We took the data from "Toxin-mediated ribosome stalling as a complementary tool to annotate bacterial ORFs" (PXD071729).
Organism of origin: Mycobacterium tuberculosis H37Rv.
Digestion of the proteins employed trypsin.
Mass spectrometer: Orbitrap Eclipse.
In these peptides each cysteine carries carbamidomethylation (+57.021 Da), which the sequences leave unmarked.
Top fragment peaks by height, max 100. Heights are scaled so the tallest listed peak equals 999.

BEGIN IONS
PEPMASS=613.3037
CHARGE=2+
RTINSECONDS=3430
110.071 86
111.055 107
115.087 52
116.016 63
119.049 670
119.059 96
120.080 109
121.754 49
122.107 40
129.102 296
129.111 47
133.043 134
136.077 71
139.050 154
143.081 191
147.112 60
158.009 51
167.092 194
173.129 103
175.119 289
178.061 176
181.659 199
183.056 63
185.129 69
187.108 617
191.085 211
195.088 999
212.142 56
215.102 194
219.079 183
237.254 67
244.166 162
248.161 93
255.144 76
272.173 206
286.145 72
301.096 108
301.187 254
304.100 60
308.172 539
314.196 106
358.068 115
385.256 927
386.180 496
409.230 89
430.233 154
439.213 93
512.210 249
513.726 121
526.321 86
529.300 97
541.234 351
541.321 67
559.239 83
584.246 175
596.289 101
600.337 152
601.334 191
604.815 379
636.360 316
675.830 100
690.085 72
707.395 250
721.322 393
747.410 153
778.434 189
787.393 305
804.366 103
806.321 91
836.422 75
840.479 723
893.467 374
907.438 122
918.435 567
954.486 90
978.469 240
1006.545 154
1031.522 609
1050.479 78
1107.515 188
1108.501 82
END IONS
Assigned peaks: 110.071 imm. H; 167.092 a2; 175.119 y1; 195.088 b2; 308.172 b3; 385.256 y3; 439.213 b4; 601.334 y5; 787.393 y7; 918.435 y8; 1031.522 y9
What it could be:
1. GHLMADTDPLR	firm
Mods: none; Calculated monoisotopic mass: 1224.5921 Da; Error: +0.6 ppm; Matched intensity: 29%; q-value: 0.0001; Protein match: Multifunctional 2-oxoglutarate metabolism enzyme (kgd, P9WIS5); Neutral mass: 1224.593 Da; Order taken from the database: G1-H2, A5-D6, T7-D8, P9-L10
Looks chimeric with: SMIDAAGGLHPR/2 at m/z 612.81, with 219.079 b2; 272.173 y2; 409.230 y3; 636.360 y6; 707.395 y7; 778.434 y8; 1006.545 y10